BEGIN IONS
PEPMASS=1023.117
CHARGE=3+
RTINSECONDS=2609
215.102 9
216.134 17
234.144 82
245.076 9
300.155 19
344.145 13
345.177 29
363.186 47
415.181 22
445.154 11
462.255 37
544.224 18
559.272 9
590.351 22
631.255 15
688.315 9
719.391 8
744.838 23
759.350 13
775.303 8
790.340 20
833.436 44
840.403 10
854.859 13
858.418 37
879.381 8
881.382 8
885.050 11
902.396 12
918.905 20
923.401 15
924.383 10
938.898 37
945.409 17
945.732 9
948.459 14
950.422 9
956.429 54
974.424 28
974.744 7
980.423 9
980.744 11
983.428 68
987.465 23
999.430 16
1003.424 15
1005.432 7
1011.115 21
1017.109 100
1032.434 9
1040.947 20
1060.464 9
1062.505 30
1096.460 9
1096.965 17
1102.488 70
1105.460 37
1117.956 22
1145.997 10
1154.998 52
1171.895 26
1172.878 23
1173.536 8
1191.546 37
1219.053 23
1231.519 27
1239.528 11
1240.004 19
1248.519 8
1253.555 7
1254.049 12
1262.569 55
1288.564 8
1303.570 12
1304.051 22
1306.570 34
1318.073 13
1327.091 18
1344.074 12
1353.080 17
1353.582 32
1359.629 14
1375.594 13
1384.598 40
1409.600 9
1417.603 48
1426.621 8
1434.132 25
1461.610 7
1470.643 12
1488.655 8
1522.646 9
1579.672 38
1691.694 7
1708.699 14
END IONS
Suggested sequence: AEVDESKVEDEKEGSEDENDNEKVESK
Posterior probability: 99%
Elemental formula: C122H195N33O59
Calculated monoisotopic mass: 3066.3273 Da
Backbone bonds with an ion: 24 of 26
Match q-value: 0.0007
Measured neutral mass: 3066.329 Da
What each peak is: 215.10 is int. VD | 216.13 is y2-H2O | 234.14 is y2 | 245.08 is int. DE | 300.16 is b3 | 344.15 is int. EVD | 345.18 is y3-H2O | 363.19 is y3 | 415.18 is b4 | 462.26 is y4 | 544.22 is b5 | 590.35 is y5 | 631.26 is b6 | 719.39 is y6 | 744.84 is b13++ | 759.35 is b7 | 790.34 is y14++ | 833.44 is y7 | 840.40 is b8-H2O | 854.86 is y15++ | 858.42 is b8 | 881.38 is b16++ | 918.91 is y16++ | 923.40 is y24+++ | 938.90 is b17++ | 948.46 is y8 | 974.42 is y17-H2O++ | 983.43 is y17++ | 987.47 is b9 | 999.43 is y26+++ | 1003.42 is b18++ | 1017.11 is precursor-H2O+++ | 1032.43 is y18-NH3++ | 1040.95 is y18++ | 1062.51 is y9 | 1096.46 is y19-H2O++ | 1096.97 is y19-H2O++ iso1 | 1102.49 is b10 | 1105.46 is y19++ | 1117.96 is b20++ | 1146.00 is y20-H2O++ | 1155.00 is y20++ | 1173.54 is y10-H2O | 1191.55 is y10 | 1219.05 is y21++ | 1231.52 is b11 | 1253.56 is y22-H2O++ | 1254.05 is y22-NH3++ | 1262.57 is y22++ | 1288.56 is y11-H2O | 1306.57 is y11 | 1318.07 is y23-H2O++ | 1327.09 is y23++ | 1344.07 is b24-H2O++ | 1353.08 is b24++ | 1353.58 is b24++ iso1 | 1359.63 is b12 | 1375.59 is y24-H2O++ | 1384.60 is y24++ | 1417.60 is b25++ | 1434.13 is y25++ | 1470.64 is b13-H2O | 1488.66 is b13 | 1522.65 is y13 | 1579.67 is y14 | 1691.69 is y15-NH3 | 1708.70 is y15

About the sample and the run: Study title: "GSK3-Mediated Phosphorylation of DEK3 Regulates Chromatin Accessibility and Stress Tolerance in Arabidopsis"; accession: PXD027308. The sample was obtained from Arabidopsis thaliana. Recorded for this sample: material: seedling nuclei; time: 10 days old; genotype: DEK3-GFP wild type; treatment: GFP immunoprecipitation; extract: anti-GFP pull-down of cross-linked nuclear extract. The protease used was trypsin. Data were collected with HCD fragmentation on Q Exactive.